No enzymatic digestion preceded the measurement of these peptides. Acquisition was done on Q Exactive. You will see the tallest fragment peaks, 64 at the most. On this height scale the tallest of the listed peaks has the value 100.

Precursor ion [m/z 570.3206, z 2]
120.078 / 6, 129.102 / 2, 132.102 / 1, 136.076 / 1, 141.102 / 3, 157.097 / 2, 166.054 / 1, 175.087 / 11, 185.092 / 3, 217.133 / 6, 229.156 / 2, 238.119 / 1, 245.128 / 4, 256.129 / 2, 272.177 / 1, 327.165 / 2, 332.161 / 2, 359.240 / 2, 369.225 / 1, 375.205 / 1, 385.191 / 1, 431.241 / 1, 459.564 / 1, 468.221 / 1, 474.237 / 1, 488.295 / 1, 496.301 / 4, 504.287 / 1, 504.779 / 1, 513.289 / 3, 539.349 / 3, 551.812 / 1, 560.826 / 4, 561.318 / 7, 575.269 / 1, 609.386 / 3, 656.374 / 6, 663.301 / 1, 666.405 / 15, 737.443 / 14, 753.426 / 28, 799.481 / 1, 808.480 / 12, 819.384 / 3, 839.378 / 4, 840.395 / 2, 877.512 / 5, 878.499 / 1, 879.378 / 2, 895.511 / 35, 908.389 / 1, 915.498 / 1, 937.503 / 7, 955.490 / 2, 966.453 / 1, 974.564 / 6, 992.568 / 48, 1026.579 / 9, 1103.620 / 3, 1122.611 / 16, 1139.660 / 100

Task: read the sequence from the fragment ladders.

Precursor m/z = 570.3206, charge = 2+, neutral mass = 1138.627 Da.

From the C-terminus, the y series, with water plus one proton (19.018) as its origin:
y1 132.102: +113.084 = L/I
y3 359.240: +227.138 = possibly A + R, or L/I + N, or Q + V
y4 496.301: +137.061 = H
y5 609.386: +113.085 = L/I
y6 666.405: +57.019 = G
y7 737.443: +71.038 = A
y8 808.480: +71.037 = A
y9 895.511: +87.031 = S
y10 992.568: +97.057 = P
From the final y ion to the whole peptide (MH+): 147.07 = F

b ions, from the N-terminus, starting at a proton (1.007):
b2 245.128: +244.121 = possibly F + P, or L/I + M
b3 332.161: +87.033 = S
b5 474.237: +142.076 = possibly A + A
b(n) 937.503: +463.266 = a gap of unknown composition
What is left from the last b ion to MH+ less water: 184.12 = possibly A + L/I

Joining the ladders at b 937.503 and y 359.240: 156.10 = R
Joining the ladders at b 937.503 and y 132.102: 71.04 = A

The assignment is FPSAAGLHRAL, and calculation gives its mass as 1138.625 Da. The masses do not tell L from I, so that choice is not read from the ladders.

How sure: firm, 99%
Annotated peaks: y1 = 132.10; y3 = 359.24; y4 = 496.30; y5 = 609.39; y6 = 666.41; y7 = 737.44; y7(2+) = 369.23; y8 = 808.48; y9 = 895.51; y10 = 992.57; b2 = 245.13; b3 = 332.16; b5 = 474.24; b9 = 937.50; b10(2+) = 504.78; y10-H2O = 974.56; b4-H2O = 385.19; a2 = 217.13; precursor-H2O(2+) = 561.32; internal PS-CO = 157.10; internal PS = 185.09; internal PSA-H2O = 238.12; internal PSA = 256.13; internal PSAA = 327.17